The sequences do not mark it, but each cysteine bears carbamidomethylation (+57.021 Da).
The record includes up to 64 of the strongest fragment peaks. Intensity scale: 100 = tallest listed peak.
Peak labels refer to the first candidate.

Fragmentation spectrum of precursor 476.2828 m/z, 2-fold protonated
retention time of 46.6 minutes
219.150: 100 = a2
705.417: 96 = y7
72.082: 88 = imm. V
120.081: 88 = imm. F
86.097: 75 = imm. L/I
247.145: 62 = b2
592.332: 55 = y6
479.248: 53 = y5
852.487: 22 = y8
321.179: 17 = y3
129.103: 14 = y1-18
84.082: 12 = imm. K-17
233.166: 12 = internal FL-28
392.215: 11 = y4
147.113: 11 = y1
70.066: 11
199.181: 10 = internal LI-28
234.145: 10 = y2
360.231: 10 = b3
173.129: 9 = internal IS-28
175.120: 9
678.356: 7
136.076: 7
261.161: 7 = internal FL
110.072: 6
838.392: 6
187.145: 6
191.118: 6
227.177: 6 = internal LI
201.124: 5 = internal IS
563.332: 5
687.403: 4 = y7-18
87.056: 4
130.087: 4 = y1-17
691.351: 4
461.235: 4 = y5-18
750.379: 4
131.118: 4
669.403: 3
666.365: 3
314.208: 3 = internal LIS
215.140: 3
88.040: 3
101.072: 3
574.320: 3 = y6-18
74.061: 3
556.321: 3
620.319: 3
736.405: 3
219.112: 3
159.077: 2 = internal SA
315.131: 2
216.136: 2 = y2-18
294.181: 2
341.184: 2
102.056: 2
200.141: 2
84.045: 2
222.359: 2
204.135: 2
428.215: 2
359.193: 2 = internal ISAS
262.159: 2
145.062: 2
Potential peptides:
- VFLISASSK, probability 99%
Modifications: none
Backbone bonds with an ion: 8 of 8
Organism: Homo sapiens
Neutral mass: 950.551 Da
Order not shown by the fragments: none

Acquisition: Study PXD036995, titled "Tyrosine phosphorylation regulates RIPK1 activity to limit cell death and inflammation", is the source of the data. The sample analysed here came from Homo sapiens. The sample: strain: HEK293T; material: cells; genotype: overexpression of Flag-tagged human RIPK1; treatment: anti-Flag pull-down of Flag-RIPK1; extract: anti-Flag immunoprecipitate, in-gel tryptic digest. Digestion of the proteins employed trypsin. Precursors were fragmented using HCD; instrument: Orbitrap Fusion.